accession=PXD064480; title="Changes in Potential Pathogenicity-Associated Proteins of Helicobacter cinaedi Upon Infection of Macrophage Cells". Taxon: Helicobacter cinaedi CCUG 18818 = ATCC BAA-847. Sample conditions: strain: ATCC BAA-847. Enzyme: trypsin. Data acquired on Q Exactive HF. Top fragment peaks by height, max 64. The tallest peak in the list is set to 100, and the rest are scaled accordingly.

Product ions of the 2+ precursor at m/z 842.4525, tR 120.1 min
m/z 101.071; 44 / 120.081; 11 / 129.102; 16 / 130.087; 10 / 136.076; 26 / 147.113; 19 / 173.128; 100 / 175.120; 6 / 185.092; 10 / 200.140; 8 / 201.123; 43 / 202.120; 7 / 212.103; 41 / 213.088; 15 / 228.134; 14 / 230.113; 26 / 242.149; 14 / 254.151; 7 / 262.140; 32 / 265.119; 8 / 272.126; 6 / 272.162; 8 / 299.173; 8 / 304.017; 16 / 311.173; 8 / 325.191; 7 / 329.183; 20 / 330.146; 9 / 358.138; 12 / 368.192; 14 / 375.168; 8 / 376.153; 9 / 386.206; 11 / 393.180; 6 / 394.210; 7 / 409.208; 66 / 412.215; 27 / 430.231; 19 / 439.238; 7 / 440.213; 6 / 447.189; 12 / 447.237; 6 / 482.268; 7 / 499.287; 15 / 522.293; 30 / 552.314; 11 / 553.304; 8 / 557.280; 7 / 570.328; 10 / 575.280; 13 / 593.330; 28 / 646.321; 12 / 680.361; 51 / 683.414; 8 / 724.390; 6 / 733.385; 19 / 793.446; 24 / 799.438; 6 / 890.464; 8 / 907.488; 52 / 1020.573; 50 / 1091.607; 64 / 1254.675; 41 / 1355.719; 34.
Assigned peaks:
mz,ion
147.113,y1
262.140,y2
409.208,y3
522.293,y4
593.330,y5
680.361,y6
793.446,y7
907.488,y8
1020.573,y9
1091.607,y10
1254.675,y11
1355.719,y12
201.123,b2
329.183,b3
430.231,b4
129.102,y1-H2O
130.087,y1-NH3
890.464,y8-NH3
733.385,y13-H2O^2
311.173,b3-H2O
412.215,b4-H2O
575.280,b5-H2O
646.321,b6-H2O
173.128,a2
200.140,int(LN-CO)
202.120,int(QT-CO)
212.103,int(QT-H2O)
228.134,int(LN)
230.113,int(QT)
242.149,int(LQ)
254.151,int(LSA-H2O)
265.119,int(TY)
272.162,int(LSA)
299.173,int(ALN)
386.206,int(NLSA)
101.071,immonium Q
120.081,immonium F
136.076,immonium Y
Rank 1: SLQTYALNLSAIFDK (confident, 99%)
Mass error: +1.5 ppm
Matched intensity: 81%
Backbone bonds with an ion: 13 of 14
Taxon: Helicobacter cinaedi
Measured neutral mass: 1682.890 Da
Order not fixed by the main ion series: S1-L2